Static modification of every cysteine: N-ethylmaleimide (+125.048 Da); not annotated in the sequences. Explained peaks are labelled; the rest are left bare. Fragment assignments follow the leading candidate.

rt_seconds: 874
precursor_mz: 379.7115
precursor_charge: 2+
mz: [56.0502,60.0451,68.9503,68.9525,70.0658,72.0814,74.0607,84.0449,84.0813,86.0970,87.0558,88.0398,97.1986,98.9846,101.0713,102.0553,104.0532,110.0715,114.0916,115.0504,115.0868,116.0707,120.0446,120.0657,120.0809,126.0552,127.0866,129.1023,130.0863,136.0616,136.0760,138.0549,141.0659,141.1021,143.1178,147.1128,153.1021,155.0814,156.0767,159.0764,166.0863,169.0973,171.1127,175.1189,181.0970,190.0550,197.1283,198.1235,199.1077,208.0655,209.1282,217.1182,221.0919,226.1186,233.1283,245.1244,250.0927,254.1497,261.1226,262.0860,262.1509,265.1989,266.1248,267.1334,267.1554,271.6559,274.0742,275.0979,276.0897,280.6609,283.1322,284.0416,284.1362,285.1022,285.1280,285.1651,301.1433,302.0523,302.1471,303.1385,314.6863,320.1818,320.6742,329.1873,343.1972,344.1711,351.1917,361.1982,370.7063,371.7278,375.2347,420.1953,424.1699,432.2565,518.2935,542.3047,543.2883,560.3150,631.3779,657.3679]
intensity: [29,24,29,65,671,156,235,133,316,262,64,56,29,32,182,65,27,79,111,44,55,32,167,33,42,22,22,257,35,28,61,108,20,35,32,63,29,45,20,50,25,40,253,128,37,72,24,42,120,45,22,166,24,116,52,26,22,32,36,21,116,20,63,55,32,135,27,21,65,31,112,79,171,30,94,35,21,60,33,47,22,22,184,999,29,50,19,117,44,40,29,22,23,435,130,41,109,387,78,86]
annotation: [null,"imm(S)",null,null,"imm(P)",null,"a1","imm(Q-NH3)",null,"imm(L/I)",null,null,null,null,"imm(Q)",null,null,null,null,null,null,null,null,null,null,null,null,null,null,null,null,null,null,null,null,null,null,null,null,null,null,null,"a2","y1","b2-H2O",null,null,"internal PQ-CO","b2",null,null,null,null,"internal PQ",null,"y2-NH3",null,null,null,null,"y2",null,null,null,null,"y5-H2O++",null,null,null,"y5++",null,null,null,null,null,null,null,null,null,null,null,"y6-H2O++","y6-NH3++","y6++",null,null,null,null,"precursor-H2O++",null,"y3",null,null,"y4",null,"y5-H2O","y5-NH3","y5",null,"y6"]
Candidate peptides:
1. TPQGISR, probability 0.99
Elemental formula: C31H55N11O11
Cleavages seen: 6 of 6
From protein: Vitellogenin-6 (vit-6, P18948)
Location: 57-63
Organism: Caenorhabditis elegans
Precursor neutral mass: 757.408 Da
Stretches of unproven order: none

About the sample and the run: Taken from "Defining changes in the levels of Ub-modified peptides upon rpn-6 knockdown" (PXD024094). This one is from Caenorhabditis elegans. Recorded for this sample: material: whole worms; genotype: wild type; time: day 5 of adulthood; extract: diGly (K-ε-GG) peptide enrichment; treatment: vector RNAi (control). Peptides were generated by digestion with trypsin. Instrument: Q Exactive HF (fragmentation by HCD).